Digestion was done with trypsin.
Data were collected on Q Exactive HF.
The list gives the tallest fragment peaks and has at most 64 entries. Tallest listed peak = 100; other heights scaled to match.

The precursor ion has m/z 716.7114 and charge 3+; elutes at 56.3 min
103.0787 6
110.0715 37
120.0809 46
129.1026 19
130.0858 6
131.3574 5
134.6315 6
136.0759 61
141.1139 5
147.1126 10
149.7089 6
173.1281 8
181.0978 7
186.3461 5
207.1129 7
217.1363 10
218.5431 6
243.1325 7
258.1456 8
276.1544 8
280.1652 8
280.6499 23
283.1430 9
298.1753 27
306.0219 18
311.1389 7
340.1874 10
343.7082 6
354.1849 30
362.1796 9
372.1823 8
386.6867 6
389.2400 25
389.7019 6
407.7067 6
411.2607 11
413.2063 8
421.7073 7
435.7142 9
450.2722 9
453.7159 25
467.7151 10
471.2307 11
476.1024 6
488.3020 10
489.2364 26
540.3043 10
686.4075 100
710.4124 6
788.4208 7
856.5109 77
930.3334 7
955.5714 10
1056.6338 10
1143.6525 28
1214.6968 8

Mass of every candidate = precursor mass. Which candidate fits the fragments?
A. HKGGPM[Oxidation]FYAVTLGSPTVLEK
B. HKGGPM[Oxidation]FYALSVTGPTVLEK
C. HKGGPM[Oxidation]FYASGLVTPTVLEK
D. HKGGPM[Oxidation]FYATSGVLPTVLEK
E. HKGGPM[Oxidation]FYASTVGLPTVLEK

Which one? E, HKGGPM[Oxidation]FYASTVGLPTVLEK.

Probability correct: 99%
Ions assigned: y6 at 686.4075; y8 at 856.5109; Imm-Y at 136.0759; Imm-F at 120.0809; Imm-H at 110.0715; y11 at 1143.6525; int. PTV at 298.1753; y3 at 389.2400; y1-H2O at 129.1026; int. LPTV at 411.2607; b8++ at 467.7151; y1 at 147.1126; y4 at 488.3020; int. PTVLE at 540.3043; y10 at 1056.6338; y9 at 955.5714; int. FY-CO at 283.1430; y12 at 1214.6968; int. PTV-H2O at 280.1652; y2-H2O at 258.1456; y2 at 276.1544; int. FY at 311.1389; int. LE at 243.1325; y1-NH3 at 130.0858; y6++ at 343.7082